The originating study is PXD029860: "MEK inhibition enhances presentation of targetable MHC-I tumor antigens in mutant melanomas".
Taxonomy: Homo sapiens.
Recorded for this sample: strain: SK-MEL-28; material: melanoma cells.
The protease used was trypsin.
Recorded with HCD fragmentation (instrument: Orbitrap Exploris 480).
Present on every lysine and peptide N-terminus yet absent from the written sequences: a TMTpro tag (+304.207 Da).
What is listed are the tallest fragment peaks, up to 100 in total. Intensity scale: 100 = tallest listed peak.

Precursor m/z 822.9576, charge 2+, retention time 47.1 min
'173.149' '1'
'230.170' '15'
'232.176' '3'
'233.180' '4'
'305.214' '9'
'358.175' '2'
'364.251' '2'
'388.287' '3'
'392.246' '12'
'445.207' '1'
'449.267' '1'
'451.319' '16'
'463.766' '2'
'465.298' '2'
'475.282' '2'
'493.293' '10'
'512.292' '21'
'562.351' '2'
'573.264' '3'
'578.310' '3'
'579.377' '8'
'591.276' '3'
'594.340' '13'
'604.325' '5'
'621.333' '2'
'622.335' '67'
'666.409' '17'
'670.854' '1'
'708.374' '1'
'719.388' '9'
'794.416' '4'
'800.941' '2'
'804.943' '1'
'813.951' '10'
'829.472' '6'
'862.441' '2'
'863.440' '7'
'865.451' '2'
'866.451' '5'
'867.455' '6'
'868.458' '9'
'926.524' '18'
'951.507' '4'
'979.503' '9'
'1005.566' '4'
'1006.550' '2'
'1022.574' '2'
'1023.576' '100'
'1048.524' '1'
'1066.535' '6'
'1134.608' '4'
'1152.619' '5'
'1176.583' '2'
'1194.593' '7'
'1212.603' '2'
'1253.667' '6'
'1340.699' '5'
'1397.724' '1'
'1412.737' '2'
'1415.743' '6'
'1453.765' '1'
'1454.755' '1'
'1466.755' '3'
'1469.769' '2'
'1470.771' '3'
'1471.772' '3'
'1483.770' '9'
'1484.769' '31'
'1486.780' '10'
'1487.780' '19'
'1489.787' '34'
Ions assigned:
1023.58: y6
622.34: b3
512.29: y6^2
926.52: y5
666.41: y3
451.32: y1
594.34: a3
392.25: b1
813.95: prec-18^2
493.29: b2
979.50: b6
305.21: tag ion
719.39: b4
579.38: y2
1194.59: b8
1253.67: y8
1066.54: b7
829.47: y4
604.33: b3-18
1152.62: y7
1134.61: y7-18
951.51: a6
1005.57: y6-18
573.26: PPYSQ internal
475.28: b2-18
463.77: y5^2
1176.58: b8-18
1006.55: y6-17
465.30: a2
364.25: a1
358.18: PPY internal
562.35: y2-17
445.21: PPYS internal
1048.52: b7-18
Possible peptides:
#1 STEPPYSQK: 99%
Mods: only the fixed ones
Chemical formula: C61[13C]14H119N13[15N]4O23
Calculated mass: 1643.9016 Da
Precursor mass error: -0.6 ppm
Matched intensity: 65%
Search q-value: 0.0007
Measured neutral mass: 1643.901 Da
Order not shown by the fragments: none